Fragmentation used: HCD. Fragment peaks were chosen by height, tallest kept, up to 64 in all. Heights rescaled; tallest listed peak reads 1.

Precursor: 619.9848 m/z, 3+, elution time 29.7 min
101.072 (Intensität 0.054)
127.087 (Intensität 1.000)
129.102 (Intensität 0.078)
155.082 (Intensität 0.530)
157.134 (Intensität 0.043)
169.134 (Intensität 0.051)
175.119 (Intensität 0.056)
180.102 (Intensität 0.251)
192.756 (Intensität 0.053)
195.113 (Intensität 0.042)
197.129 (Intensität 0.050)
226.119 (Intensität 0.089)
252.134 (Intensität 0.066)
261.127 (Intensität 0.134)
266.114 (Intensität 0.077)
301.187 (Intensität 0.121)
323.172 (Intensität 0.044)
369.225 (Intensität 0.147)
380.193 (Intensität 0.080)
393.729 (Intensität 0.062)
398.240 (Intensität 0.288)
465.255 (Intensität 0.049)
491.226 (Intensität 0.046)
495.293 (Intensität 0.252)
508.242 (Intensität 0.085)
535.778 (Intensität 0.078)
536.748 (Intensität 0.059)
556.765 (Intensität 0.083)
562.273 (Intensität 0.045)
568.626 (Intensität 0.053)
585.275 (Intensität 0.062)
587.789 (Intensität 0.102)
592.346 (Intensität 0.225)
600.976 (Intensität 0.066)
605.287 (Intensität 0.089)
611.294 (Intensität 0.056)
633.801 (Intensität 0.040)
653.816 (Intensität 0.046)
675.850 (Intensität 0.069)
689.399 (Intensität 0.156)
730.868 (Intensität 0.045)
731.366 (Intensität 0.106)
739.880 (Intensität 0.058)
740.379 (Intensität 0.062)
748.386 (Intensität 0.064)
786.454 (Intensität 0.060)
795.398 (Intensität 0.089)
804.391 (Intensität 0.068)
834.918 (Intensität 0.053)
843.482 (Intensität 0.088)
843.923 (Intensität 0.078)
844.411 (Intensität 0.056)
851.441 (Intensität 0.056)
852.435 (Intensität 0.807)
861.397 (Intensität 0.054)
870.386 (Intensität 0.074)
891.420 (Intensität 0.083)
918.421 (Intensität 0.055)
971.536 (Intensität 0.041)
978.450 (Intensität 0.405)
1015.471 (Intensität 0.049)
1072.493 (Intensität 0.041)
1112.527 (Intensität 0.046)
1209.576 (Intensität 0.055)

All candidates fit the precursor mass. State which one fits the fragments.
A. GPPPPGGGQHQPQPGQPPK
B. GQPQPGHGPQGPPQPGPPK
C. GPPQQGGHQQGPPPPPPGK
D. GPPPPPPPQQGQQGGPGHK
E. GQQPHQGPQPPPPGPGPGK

Option C. b and y ion matches: 3 for A, 5 for B, 19 for C, 3 for D and 1 for E.

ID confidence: very high
Peak identities: 101.072 imm. Q; 127.087 a2; 129.102 y1-H2O; 155.082 b2; 195.113 int(PP); 226.119 int(PQ); 252.134 b3; 301.187 y3; 323.172 int(PPQ); 380.193 b4; 393.729 y8²⁺; 398.240 y4; 491.226 b5-NH3; 495.293 y5; 536.748 b11²⁺; 568.626 y17³⁺; 585.275 b12²⁺; 592.346 y6; 600.976 y18³⁺; 633.801 b13²⁺; 675.850 y14²⁺; 689.399 y7; 731.366 y15-NH3²⁺; 739.880 y15²⁺; 740.379 y15²⁺ 13C; 786.454 y8; 795.398 y16-NH3²⁺; 843.923 y17-NH3²⁺; 852.435 y17²⁺; 870.386 b9-NH3; 971.536 y10; 1015.471 b10; 1072.493 b11